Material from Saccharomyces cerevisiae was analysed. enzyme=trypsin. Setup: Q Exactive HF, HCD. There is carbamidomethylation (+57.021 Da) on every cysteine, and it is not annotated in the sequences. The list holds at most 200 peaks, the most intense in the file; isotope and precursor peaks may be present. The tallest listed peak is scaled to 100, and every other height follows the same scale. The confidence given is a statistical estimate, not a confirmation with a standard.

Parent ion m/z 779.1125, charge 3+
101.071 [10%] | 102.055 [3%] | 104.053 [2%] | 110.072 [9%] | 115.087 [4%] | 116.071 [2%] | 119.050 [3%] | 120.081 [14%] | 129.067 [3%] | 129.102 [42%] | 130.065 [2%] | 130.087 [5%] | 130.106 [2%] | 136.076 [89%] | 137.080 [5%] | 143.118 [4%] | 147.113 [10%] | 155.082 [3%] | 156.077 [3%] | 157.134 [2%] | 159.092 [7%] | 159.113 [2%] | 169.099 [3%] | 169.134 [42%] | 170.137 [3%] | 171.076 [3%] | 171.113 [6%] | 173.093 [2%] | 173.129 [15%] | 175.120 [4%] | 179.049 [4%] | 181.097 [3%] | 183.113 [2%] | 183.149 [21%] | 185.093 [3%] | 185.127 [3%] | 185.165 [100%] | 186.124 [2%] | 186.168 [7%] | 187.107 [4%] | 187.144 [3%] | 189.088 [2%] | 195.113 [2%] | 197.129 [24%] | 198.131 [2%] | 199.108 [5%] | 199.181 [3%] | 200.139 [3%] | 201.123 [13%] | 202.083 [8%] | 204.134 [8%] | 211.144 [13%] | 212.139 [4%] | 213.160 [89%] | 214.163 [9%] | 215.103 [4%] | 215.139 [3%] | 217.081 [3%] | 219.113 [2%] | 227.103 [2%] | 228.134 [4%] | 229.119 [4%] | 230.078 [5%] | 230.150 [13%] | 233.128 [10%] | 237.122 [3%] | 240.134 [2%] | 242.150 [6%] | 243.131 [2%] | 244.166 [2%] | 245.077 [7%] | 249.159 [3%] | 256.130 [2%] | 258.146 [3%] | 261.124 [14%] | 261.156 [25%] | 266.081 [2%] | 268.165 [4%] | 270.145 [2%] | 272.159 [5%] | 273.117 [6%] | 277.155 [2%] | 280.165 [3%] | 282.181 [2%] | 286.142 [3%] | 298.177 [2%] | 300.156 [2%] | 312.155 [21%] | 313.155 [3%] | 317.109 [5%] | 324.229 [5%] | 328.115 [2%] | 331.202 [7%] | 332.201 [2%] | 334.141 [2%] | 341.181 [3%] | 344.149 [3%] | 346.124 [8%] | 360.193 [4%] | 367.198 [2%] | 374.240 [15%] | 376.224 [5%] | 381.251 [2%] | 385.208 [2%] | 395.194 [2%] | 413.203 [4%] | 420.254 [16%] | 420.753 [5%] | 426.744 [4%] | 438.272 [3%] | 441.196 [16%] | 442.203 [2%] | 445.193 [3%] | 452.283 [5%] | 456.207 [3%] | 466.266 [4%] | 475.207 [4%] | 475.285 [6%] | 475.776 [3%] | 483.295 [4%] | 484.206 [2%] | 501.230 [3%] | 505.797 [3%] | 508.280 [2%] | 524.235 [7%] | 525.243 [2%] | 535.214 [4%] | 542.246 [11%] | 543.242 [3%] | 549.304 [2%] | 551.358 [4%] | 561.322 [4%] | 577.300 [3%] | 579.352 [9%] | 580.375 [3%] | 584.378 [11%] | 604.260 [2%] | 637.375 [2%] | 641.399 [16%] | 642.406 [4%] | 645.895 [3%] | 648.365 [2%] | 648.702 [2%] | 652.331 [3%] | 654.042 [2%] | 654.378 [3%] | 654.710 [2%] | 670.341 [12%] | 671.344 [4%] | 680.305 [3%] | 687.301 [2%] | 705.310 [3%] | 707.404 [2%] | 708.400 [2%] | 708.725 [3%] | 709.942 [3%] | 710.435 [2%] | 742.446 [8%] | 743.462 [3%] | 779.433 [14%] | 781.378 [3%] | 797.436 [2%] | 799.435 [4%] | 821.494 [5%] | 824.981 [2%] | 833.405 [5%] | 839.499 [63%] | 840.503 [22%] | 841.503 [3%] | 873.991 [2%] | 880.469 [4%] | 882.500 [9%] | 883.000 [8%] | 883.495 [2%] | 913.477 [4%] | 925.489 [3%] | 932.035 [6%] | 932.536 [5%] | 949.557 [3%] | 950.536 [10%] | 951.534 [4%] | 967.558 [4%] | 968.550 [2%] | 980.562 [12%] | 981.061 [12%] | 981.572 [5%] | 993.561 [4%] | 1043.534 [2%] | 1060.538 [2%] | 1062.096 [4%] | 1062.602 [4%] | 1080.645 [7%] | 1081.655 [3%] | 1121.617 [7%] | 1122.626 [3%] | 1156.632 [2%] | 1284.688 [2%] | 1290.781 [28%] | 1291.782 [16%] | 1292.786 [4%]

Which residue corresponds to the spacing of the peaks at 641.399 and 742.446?
The match is threonine (T): gap 101.047, residue mass 101.048.

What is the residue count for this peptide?
The peptide has 22 residues.

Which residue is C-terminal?
The residue is lysine (K).

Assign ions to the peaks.
101.071 Q immonium | 102.055 E immonium | 129.102 y1-18 | 130.087 y1-17 | 130.106 y1-18 isotope | 136.076 Y immonium | 137.080 Y immonium isotope | 143.118 int. LG-28 | 147.113 y1 | 155.082 int. GP | 169.134 int. PV-28 | 170.137 int. PV-28 isotope | 171.113 int. LG | 181.097 int. PT-18 | 183.149 int. PI-28 | 185.165 a2 | 186.124 y2-18 | 186.168 a2 isotope | 187.107 y2-17 | 197.129 int. PV | 198.131 int. PV isotope | 199.108 int. PT | 204.134 y2 | 211.144 int. PI | 212.139 int. TK-18 | 213.160 b2 | 214.163 b2 isotope | 215.103 int. VD | 217.081 int. DE-28 | 228.134 int. LGG | 230.150 int. TK | 233.128 int. YP-28 | 242.150 int. LQ | 244.166 y5^2+ | 245.077 int. DE | 249.159 int. IY-28 | 256.130 int. PTG | 261.124 int. YP | 261.156 y3 | 268.165 int. GPL | 277.155 int. IY | 312.155 int. PVD | 324.229 int. PIL | 328.115 int. DET-18 | 344.149 int. VDE | 346.124 int. DET | 360.193 int. YPV | 374.240 y4 | 376.224 b3 | 381.251 int. GPLL | 420.254 y9^2+ | 420.753 y9^2+ isotope | 438.272 int. PLLGG | 441.196 int. PVDE | 442.203 int. PVDE isotope | 445.193 int. VDET | 466.266 int. PTGPL | 542.246 int. PVDET | 579.352 int. PTGPLL | 584.378 y6 | 637.375 y13-17^2+ | 641.399 y7 | 642.406 y7 isotope | 645.895 y13^2+ | 654.042 y19^3+ | 654.378 y19^3+ isotope | 654.710 y19^3+ 2nd isotope | 670.341 int. PVDETK | 671.344 int. PVDETK isotope | 708.400 y20^3+ | 709.942 y14^2+ | 742.446 y8 | 821.494 y9-18 | 824.981 y16^2+ | 839.499 y9 | 840.503 y9 isotope | 841.503 y9 2nd isotope | 873.991 y17-17^2+ | 882.500 y17^2+ | 883.000 y17^2+ isotope | 883.495 y17^2+ 2nd isotope | 932.035 y18^2+ | 932.536 y18^2+ isotope | 949.557 y10-18 | 950.536 y10-17 | 951.534 y10-17 isotope | 967.558 y10 | 980.562 y19^2+ | 981.061 y19^2+ isotope | 1062.096 y20^2+ | 1062.602 y20^2+ isotope | 1080.645 y11 | 1081.655 y11 isotope | 1290.781 y13 | 1291.782 y13 isotope | 1292.786 y13 2nd isotope

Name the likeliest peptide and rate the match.
VIYPVDETKPILQPTGPLLGGK
Estimated confidence: 99%
Next best: none close